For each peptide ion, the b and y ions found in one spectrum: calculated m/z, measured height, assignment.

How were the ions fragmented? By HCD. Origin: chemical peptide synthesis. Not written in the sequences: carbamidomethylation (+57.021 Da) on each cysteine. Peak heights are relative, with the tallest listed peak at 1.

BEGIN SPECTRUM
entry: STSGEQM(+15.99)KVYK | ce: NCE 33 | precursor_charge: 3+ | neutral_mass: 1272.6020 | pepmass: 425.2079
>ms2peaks
147.113	1.000 = y_1
189.087	0.420 = b_2
310.176	0.800 = y_2
409.245	0.270 = y_3
471.242	0.040 = y_7²⁺
499.752	0.230 = y_8²⁺
537.340	0.230 = y_4
543.268	0.370 = y_9²⁺
684.375	0.160 = y_5
812.433	0.160 = y_6
941.476	0.040 = y_7
998.498	0.040 = y_8
END SPECTRUM

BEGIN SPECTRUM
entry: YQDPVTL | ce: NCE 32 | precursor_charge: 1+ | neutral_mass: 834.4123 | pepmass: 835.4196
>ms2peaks
233.150	0.610 = y_2
292.129	0.450 = b_2
332.218	0.060 = y_3
407.156	1.000 = b_3
429.271	0.890 = y_4
504.209	0.130 = b_4
544.298	0.190 = y_5
603.277	0.220 = b_5
704.325	0.140 = b_6
END SPECTRUM

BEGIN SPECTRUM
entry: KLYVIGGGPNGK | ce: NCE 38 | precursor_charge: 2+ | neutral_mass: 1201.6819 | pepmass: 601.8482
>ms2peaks
147.113	0.069 = y_1
204.134	0.181 = y_2
242.186	0.125 = b_2
318.177	0.056 = y_3
405.250	0.125 = b_3
415.230	0.403 = y_4
472.251	0.319 = y_5
504.318	0.111 = b_4
529.273	0.305 = y_6
586.294	1.000 = y_7
617.402	0.056 = b_5
699.378	0.680 = y_8
788.466	0.056 = b_8
798.447	0.264 = y_9
961.510	0.347 = y_10
1074.594	0.097 = y_11
END SPECTRUM

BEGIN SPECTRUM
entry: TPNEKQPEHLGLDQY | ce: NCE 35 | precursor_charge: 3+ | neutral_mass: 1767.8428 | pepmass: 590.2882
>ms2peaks
182.081	1.000 = y_1
199.108	0.270 = b_2
310.140	0.040 = y_2
313.151	0.080 = b_3
349.677	0.020 = b_6²⁺
398.203	0.010 = b_7²⁺
425.167	0.020 = y_3
442.193	0.230 = b_4
462.725	0.020 = b_8²⁺
531.254	0.310 = b_9²⁺
570.288	0.180 = b_5
587.796	0.240 = b_10²⁺
616.307	0.370 = b_11²⁺
664.336	0.080 = y_11²⁺
672.849	0.170 = b_12²⁺
698.347	0.200 = b_6
708.356	0.050 = y_6
730.362	0.570 = b_13²⁺
785.878	0.070 = y_13²⁺
794.392	0.100 = b_14²⁺
795.400	0.030 = b_7
845.415	0.020 = y_7
924.442	0.050 = b_8
1061.501	0.070 = b_9
1174.585	0.020 = b_10
END SPECTRUM

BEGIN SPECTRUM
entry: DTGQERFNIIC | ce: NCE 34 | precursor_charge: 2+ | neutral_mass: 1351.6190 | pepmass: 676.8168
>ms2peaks
179.048	1.000 = y_1
217.082	0.080 = b_2
292.133	0.300 = y_2
474.712	0.060 = b_8²⁺
531.254	0.050 = b_9²⁺
687.306	0.020 = b_6
834.374	0.020 = b_7
948.417	0.150 = b_8
951.472	0.020 = y_7
1061.501	0.170 = b_9
1136.552	0.010 = y_9
1174.585	0.050 = b_10
END SPECTRUM

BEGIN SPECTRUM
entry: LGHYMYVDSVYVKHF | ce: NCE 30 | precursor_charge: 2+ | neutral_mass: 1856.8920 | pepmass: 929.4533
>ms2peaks
166.086	0.040 = y_1
303.145	1.000 = y_2
308.172	0.910 = b_3
431.240	0.310 = y_3
471.235	0.400 = b_4
530.309	0.100 = y_4
602.276	0.320 = b_5
693.372	0.160 = y_5
765.339	0.230 = b_6
775.871	0.030 = y_12²⁺
792.440	0.040 = y_6
844.401	0.220 = y_13²⁺
846.914	0.080 = b_14²⁺
864.407	0.170 = b_7
872.911	0.050 = y_14²⁺
879.472	0.130 = y_7
979.434	0.110 = b_8
994.499	0.170 = y_8
1066.466	0.080 = b_9
1093.568	0.140 = y_9
1165.535	0.100 = b_10
1256.631	0.230 = y_10
1328.598	0.110 = b_11
1387.672	0.270 = y_11
1427.666	0.100 = b_12
1550.735	0.170 = y_12
1555.761	0.030 = b_13
END SPECTRUM

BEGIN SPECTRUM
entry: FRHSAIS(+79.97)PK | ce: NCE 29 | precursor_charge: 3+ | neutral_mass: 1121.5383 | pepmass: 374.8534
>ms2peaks
147.113	0.350 = y_1
221.121	0.260 = b_3²⁺
244.166	1.000 = y_2
264.638	0.460 = b_4²⁺
300.156	0.330 = b_5²⁺
304.177	0.410 = b_2
411.164	0.080 = y_3
441.236	0.540 = b_3
528.268	0.220 = b_4
595.285	0.070 = y_5
599.305	0.690 = b_5
712.389	0.070 = b_6
END SPECTRUM